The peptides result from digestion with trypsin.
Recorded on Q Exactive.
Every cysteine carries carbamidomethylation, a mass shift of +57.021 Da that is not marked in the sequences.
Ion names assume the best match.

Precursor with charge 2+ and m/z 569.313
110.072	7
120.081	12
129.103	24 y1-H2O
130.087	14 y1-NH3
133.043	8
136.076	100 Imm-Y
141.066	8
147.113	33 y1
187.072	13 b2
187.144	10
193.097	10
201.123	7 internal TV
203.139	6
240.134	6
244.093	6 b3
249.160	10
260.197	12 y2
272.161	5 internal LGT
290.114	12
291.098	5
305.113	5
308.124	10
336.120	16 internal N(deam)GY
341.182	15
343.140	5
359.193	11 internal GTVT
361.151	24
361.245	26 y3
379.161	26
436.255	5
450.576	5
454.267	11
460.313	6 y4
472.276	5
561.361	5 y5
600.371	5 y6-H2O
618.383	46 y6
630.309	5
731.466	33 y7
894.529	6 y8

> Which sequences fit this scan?
AN(deam)GYLGTVTIK
Posterior probability: 0.98

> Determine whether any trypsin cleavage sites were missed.
None.

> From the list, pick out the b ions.
b2 and b3.

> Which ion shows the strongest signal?
m/z 136.076 represents Imm-Y, namely the immonium ion of tyrosine.

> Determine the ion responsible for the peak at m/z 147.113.
m/z 147.113 represents y1, namely the last residue (K), charge 1+.